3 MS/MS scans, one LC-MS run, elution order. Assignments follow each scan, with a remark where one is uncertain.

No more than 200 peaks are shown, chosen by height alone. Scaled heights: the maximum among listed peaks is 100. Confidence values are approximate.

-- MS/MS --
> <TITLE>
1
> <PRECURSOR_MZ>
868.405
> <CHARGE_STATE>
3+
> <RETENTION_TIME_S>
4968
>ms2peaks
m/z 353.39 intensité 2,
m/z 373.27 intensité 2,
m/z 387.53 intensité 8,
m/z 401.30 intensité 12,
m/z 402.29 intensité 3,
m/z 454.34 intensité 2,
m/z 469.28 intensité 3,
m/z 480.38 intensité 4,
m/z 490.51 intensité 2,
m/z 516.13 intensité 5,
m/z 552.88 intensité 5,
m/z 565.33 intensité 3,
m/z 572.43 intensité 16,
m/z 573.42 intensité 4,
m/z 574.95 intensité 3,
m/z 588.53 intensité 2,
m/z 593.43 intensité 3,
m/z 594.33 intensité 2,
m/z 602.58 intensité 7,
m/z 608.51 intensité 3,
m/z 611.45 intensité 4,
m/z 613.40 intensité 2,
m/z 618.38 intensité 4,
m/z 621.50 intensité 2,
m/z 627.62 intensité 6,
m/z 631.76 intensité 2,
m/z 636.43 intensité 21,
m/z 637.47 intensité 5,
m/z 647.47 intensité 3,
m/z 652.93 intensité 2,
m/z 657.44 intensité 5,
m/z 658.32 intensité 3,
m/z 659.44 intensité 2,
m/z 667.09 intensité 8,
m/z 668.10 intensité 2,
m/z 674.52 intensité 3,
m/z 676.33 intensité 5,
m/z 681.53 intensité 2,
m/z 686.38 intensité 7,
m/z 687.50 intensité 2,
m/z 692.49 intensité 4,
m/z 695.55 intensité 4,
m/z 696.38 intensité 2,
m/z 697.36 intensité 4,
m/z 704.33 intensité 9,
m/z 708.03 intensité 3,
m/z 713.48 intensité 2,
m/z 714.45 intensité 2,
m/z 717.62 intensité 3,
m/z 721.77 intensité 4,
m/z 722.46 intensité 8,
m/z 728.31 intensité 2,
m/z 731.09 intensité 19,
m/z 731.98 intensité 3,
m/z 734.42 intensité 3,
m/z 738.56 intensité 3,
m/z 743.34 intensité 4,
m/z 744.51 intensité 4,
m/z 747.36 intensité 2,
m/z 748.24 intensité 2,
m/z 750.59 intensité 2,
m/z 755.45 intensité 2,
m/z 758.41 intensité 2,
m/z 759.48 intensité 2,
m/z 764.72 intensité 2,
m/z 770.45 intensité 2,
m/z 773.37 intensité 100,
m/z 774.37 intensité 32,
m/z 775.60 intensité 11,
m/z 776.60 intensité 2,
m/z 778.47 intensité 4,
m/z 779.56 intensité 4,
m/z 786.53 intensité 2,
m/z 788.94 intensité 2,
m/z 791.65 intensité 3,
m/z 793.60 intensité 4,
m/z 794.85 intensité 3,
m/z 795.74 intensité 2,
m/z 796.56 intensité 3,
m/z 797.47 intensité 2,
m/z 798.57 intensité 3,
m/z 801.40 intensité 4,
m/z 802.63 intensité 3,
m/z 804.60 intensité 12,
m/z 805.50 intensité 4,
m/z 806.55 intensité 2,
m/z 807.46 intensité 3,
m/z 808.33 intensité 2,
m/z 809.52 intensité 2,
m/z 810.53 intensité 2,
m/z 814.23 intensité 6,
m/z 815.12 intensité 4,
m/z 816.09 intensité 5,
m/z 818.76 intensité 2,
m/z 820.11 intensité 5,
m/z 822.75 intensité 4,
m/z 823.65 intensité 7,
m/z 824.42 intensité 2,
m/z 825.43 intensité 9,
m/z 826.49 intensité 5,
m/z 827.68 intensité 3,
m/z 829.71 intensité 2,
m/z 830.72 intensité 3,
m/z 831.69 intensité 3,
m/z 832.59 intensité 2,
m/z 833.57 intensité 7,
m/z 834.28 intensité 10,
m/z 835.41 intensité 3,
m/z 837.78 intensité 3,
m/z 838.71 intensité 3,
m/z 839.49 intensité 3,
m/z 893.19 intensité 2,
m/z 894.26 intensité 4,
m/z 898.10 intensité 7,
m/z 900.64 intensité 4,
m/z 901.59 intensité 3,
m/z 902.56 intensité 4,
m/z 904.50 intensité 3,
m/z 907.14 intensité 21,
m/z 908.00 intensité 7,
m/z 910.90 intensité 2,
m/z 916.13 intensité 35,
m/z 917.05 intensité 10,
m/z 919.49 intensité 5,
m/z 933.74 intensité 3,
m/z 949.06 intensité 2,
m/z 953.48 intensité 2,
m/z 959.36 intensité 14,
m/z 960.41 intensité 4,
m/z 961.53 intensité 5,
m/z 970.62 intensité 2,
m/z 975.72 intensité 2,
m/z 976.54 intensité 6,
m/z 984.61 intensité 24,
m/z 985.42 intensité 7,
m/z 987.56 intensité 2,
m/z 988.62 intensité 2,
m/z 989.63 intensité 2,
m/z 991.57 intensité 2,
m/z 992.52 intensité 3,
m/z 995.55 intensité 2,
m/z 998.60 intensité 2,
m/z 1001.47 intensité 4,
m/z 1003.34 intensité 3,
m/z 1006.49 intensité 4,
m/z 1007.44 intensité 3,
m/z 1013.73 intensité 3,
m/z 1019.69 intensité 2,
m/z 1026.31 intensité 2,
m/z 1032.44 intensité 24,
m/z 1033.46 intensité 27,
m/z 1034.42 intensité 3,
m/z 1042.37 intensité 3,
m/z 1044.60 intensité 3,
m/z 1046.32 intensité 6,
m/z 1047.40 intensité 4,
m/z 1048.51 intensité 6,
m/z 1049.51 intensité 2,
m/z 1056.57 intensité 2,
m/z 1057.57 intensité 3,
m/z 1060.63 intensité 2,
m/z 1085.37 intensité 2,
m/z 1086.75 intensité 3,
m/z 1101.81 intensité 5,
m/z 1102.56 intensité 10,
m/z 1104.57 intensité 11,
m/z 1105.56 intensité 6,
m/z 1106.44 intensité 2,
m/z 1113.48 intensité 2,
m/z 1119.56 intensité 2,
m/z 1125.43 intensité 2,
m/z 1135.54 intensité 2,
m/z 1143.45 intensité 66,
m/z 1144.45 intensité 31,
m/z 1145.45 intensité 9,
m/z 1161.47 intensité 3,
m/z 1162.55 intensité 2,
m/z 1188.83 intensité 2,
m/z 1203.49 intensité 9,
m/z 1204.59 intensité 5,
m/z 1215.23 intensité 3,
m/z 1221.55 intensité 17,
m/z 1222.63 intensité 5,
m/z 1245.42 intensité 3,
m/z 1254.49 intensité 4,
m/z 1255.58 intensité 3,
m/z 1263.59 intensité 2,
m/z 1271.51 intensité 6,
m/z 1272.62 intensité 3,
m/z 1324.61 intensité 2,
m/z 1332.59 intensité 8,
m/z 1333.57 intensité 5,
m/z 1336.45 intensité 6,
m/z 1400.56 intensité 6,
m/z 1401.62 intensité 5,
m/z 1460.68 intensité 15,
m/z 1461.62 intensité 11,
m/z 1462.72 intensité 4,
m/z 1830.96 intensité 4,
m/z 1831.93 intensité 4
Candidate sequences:
1) ALHSVGAPAN[+0.9840]GQVEQPSWPC[+57.0215]DPER | 95%
Annotation: 387.53 is y6(2+), 401.30 is y3, 402.29 is y3 isotope, 565.33 is b6, 572.43 is y9(2+), 636.43 is b7, 637.47 is b7 isotope, 667.09 is b14(2+), 676.33 is y5, 731.09 is b15(2+), 773.37 is y6, 774.37 is y6 isotope, 804.60 is b9, 805.50 is b9 isotope, 834.28 is y14-H2O(2+) or y14-NH3(2+), 907.14 is b18-H2O(2+), 916.13 is b18(2+), 919.49 is b10, 959.36 is y7, 960.41 is y7 isotope, 976.54 is b11, 984.61 is y17(2+), 1104.57 is b12, 1105.56 is b12 isotope, 1143.45 is y9, 1144.45 is y9 isotope, 1203.49 is b13, 1204.59 is b13 isotope, 1271.51 is y10, 1272.62 is y10 isotope, 1332.59 is b14, 1333.57 is b14 isotope, 1400.56 is y11, 1401.62 is y11 isotope, 1460.68 is b15, 1461.62 is b15 isotope, 1830.96 is b18, 1831.93 is b18 isotope

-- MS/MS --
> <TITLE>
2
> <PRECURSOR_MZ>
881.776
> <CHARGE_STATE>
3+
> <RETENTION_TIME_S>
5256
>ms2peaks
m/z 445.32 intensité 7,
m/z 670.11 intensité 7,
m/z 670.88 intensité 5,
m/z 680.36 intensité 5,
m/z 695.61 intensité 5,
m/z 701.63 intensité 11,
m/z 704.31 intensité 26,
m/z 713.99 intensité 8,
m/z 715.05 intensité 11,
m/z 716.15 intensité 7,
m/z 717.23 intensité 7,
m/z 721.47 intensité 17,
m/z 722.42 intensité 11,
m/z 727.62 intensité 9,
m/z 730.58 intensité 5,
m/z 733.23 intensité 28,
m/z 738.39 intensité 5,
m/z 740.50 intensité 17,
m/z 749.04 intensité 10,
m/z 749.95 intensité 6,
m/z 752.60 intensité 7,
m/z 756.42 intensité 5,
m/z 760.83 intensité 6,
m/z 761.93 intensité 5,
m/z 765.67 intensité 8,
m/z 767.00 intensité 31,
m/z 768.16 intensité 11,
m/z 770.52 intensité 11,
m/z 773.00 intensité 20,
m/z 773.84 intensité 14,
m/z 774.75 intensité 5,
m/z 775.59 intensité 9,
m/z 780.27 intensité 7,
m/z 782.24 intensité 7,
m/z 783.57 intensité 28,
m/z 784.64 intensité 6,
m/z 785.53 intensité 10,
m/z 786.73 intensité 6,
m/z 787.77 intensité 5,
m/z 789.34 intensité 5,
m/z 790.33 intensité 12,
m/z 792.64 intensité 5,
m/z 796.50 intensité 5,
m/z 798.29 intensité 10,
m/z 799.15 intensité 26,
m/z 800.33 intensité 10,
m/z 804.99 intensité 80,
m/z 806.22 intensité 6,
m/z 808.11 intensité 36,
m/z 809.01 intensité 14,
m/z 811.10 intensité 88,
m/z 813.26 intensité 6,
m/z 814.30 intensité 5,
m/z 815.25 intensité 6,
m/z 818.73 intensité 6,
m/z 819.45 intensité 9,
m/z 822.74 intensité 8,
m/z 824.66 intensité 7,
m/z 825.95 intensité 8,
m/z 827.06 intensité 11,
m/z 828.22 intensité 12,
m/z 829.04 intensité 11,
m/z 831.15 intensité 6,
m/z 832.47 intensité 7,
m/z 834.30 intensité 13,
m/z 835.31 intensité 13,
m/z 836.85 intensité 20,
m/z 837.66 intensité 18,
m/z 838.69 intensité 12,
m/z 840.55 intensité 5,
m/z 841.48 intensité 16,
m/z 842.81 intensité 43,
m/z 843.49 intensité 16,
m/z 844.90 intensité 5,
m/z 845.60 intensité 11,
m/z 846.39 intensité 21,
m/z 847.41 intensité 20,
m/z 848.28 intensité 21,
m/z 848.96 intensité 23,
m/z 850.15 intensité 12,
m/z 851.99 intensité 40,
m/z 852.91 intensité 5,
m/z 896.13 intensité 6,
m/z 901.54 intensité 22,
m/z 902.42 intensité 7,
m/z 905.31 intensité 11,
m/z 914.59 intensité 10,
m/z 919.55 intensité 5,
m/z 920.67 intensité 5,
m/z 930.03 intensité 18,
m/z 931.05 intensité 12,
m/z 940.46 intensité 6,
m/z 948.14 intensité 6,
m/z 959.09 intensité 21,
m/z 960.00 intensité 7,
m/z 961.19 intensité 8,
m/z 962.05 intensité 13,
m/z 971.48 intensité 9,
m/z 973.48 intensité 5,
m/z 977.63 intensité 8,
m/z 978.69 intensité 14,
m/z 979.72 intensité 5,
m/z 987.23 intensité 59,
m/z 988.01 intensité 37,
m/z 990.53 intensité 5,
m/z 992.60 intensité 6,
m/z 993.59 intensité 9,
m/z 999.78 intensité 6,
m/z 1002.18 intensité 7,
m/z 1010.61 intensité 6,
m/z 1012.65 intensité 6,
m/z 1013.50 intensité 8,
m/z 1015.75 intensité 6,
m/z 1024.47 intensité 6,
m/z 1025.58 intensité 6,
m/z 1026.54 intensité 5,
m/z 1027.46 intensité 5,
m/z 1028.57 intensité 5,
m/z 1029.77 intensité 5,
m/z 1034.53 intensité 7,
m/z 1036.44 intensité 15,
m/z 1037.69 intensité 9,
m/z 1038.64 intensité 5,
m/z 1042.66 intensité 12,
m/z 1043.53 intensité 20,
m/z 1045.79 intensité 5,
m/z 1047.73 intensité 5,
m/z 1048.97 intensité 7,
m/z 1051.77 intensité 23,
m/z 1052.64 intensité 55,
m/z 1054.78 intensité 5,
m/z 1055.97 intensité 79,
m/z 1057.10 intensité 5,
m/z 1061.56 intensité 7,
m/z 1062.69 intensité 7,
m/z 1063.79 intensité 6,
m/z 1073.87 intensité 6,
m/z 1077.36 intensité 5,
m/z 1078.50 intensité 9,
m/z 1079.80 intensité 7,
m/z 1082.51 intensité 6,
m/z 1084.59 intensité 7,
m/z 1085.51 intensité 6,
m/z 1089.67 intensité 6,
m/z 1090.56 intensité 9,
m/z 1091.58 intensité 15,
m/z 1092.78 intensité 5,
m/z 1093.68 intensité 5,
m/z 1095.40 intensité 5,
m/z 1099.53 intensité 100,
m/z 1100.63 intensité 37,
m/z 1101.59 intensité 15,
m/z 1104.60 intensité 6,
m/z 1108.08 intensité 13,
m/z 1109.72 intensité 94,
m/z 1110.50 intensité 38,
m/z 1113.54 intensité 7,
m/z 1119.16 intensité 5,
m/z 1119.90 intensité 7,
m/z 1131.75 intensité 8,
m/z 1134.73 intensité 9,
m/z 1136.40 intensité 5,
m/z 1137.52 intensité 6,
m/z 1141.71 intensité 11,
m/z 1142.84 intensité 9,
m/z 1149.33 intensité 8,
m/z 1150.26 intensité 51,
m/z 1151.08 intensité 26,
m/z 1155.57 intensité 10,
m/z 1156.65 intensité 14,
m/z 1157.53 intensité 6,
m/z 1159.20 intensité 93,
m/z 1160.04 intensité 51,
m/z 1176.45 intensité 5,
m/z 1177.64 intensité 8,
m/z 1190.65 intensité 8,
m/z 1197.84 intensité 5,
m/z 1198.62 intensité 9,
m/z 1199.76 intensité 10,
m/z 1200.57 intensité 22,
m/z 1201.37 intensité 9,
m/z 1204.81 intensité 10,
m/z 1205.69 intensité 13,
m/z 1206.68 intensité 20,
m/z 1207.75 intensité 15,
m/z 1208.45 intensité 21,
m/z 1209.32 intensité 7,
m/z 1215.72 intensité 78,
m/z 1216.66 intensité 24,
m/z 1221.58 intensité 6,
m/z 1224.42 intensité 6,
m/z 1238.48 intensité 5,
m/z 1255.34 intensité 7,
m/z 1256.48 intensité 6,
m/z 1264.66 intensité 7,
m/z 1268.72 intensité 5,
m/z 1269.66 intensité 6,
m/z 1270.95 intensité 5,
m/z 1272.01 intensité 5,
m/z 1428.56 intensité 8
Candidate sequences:
1) VLIVDWDVHHGNGTQHIFESNPK via the M+1 peak | 95%
Annotation: 445.32 is y4, 715.05 is y13(2+), 721.47 is y6, 783.57 is y14(2+), 811.10 is y21(3+), 834.30 is y7, 841.48 is b7, 851.99 is y15(2+), 901.54 is y16(2+), 940.46 is b8, 959.09 is y17(2+), 971.48 is y8, 1099.53 is y9, 1100.63 is y9 isotope, 1109.72 is y19(2+), 1159.20 is y20(2+), 1200.57 is y10, 1215.72 is y21(2+), 1428.56 is y13

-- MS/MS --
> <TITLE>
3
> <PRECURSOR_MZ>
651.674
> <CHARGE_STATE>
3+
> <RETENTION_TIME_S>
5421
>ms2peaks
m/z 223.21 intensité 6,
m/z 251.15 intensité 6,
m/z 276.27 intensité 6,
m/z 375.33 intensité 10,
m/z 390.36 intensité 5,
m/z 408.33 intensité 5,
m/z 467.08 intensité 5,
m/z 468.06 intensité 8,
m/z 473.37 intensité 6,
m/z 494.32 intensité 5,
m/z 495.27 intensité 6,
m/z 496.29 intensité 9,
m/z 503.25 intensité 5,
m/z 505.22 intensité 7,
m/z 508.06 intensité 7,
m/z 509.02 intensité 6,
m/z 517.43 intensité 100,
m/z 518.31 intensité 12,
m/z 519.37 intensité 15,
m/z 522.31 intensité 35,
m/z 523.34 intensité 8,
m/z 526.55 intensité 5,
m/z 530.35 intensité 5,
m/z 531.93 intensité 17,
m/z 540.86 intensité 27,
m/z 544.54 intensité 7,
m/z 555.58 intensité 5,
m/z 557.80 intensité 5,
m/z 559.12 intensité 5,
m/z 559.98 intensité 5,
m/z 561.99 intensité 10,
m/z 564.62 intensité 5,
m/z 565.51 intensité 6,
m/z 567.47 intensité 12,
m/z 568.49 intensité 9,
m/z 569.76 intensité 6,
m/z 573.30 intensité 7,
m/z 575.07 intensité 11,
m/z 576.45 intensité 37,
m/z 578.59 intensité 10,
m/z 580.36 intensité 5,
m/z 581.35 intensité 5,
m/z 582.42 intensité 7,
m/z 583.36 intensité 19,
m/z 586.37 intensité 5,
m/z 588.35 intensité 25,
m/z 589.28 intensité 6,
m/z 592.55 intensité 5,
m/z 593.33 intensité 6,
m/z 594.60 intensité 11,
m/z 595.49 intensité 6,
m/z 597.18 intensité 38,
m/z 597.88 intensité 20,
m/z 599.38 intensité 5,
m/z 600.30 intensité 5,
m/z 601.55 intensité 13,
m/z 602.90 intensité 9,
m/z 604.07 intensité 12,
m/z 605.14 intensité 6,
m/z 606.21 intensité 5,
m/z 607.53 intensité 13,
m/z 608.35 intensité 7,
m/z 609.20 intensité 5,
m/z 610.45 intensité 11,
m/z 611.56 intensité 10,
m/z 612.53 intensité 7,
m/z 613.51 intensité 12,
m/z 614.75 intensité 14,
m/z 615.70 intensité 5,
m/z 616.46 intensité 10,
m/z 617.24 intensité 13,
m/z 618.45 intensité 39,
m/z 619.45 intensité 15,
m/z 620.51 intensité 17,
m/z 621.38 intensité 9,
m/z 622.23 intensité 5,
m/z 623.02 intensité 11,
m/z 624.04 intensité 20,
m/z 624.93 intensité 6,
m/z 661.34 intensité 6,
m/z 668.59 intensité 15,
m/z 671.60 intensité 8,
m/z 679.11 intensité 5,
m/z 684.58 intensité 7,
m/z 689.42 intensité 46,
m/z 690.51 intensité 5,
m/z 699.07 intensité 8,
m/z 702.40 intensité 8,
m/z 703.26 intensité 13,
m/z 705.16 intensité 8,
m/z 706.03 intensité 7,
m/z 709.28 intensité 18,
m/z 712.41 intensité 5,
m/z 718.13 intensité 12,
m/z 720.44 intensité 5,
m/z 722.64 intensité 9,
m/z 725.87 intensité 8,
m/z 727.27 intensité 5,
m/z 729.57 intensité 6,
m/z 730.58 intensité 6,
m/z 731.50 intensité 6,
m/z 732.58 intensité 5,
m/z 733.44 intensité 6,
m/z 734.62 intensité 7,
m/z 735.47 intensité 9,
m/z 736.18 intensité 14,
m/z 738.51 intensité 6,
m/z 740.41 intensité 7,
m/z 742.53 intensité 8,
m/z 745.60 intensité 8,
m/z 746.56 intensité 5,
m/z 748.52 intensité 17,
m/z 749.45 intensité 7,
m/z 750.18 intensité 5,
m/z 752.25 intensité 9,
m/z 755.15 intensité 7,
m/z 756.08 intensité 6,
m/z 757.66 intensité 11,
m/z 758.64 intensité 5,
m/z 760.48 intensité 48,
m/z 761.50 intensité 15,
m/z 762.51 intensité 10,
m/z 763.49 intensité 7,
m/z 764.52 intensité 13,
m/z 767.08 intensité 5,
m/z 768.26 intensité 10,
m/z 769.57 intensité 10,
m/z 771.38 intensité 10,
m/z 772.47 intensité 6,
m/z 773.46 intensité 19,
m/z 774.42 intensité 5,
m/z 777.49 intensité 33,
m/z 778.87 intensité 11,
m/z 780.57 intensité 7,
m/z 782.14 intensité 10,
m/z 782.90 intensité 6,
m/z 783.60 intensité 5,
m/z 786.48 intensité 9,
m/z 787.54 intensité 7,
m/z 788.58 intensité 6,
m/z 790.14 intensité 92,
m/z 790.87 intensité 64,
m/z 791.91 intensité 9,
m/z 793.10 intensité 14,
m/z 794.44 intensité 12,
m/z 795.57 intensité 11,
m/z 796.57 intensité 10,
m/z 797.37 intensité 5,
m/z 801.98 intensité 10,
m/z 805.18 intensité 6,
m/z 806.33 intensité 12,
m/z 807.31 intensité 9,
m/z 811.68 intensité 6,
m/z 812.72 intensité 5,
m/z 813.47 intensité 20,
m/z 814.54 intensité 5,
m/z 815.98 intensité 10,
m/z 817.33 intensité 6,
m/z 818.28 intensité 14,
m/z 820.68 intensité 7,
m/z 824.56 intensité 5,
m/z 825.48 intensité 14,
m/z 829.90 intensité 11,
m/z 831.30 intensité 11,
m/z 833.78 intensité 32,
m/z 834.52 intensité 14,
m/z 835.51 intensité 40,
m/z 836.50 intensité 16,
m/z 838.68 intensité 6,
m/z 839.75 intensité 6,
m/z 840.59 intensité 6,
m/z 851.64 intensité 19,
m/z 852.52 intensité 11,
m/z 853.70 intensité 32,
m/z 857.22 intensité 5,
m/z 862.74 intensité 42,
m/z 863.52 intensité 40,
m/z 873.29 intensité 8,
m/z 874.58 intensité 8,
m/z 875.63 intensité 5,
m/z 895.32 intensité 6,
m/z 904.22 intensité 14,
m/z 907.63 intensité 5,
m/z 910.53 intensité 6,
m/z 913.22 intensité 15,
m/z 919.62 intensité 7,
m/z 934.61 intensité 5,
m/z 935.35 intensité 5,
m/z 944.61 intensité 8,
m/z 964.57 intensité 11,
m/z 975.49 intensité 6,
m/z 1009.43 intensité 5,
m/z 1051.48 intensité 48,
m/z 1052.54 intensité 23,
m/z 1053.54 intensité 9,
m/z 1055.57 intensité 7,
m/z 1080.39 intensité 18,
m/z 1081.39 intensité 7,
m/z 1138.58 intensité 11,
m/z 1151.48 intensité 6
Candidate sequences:
1) GAGTIDASH[+57.0215]AAAIAAVEAATK | 45%
2) GAGTID[+57.0215]ASHAAAIAAVEAATK | 20%
The doubt is over which residue is modified.
Annotation, taking the likeliest candidate: 390.36 is y4, 519.37 is y5, 540.86 is b12(2+), 586.37 is b7, 597.18 is b13(2+), 618.45 is y6, 619.45 is y6 isotope, 668.59 is b15(2+), 689.42 is y7, 690.51 is y7 isotope, 718.13 is b16(2+), 760.48 is y8, 761.50 is y8 isotope, 777.49 is y16(2+), 818.28 is b18(2+), 833.78 is y17(2+), 853.70 is b19(2+), 904.22 is b20(2+) or y19-H2O(2+), 913.22 is y19(2+), 944.61 is y10, 1009.43 is b11

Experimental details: Sample organism: Drosophila melanogaster. Sample conditions: material: whole larvae; genotype: act-Gal4, Gal80ts > UAS-Ihog-RFP; treatment: RFP-Trap pull-down of Ihog-RFP; time: 18 h transgene expression; extract: RFP-Trap immunoprecipitate. Proteolysis was carried out with trypsin. MS/MS on LTQ Orbitrap Velos, fragmentation by CID. Fragment m/z values are accurate only to about 0.5.